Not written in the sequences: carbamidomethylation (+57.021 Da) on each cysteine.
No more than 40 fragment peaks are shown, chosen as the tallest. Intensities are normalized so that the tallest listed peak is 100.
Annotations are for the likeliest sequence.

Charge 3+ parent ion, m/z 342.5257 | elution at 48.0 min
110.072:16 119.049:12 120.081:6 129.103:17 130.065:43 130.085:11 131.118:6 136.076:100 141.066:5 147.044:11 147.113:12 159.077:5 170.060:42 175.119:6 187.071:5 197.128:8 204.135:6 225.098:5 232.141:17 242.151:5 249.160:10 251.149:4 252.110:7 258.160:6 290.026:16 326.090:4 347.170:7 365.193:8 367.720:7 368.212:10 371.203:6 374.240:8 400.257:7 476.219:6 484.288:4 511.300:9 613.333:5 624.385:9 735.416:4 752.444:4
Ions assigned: y1 = 147.113, y3 = 371.203, y4 = 484.288, y5 = 613.333, y1-H2O = 129.103, y1-NH3 = 130.085, imm(H) = 110.072
Peptide: LGELEISHK
Estimated probability: 0.90
Modifications: none; Elemental formula: C45H76N12O15; Calculated mass: 1024.5553 Da; Precursor error: -0.0 ppm; Explained intensity: 15%; Bond coverage: 4 of 8; Protein's organism: Bombyx mori; Neutral mass: 1024.555 Da

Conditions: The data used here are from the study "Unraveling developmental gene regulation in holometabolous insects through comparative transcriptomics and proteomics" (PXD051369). Source organism: Bombyx mori. Experimental condition: material: whole animal; time: egg, freshly laid (white); stage: egg. Peptides were produced with trypsin as the protease. Acquisition details: instrument Orbitrap Exploris 480, fragmentation HCD.